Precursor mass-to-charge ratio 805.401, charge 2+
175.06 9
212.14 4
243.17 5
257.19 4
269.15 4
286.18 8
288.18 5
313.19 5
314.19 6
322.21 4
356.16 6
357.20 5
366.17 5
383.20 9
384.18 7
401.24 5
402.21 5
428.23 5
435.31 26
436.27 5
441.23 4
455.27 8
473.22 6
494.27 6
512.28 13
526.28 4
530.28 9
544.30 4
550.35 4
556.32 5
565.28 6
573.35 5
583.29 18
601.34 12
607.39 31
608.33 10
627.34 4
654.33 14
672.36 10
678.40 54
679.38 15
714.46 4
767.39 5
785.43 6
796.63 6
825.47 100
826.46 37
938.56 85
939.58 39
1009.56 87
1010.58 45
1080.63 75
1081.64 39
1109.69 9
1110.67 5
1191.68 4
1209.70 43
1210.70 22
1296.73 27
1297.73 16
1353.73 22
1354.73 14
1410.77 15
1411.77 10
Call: AGAGGSEAALFAGDLFR [confident, 99%]
Calculated mass: 1608.7896 Da
Cleavages seen: 14 of 16
Neutral mass: 1608.787 Da
Residues whose order the peaks leave open: A1-A3
Annotated peaks: 175.06: y1 | 257.19: b4 | 286.18: a5 | 314.19: b5 | 322.21: y2 | 383.20: b6-H2O | 401.24: b6 | 435.31: y3 | 436.27: y3 M+1 | 512.28: b7-H2O | 530.28: b7 | 550.35: y4 | 573.35: a8 | 583.29: b8-H2O | 601.34: b8 | 607.39: y5 | 608.33: y5 M+1 | 654.33: b9-H2O | 672.36: b9 | 678.40: y6 | 679.38: y6 M+1 | 767.39: b10-H2O | 785.43: b10 | 796.63: p-H2O 2+ | 825.47: y7 | 826.46: y7 M+1 | 938.56: y8 | 939.58: y8 M+1 | 1009.56: y9 | 1010.58: y9 M+1 | 1080.63: y10 | 1081.64: y10 M+1 | 1191.68: y11-H2O | 1209.70: y11 | 1210.70: y11 M+1 | 1296.73: y12 | 1297.73: y12 M+1 | 1353.73: y13 | 1354.73: y13 M+1 | 1410.77: y14 | 1411.77: y14 M+1

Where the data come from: Protease for the digest: trypsin. For these measurements the instrument was Orbitrap Fusion Lumos and fragmentation was done by HCD. MS2 resolution: low (0.5 m/z tolerance).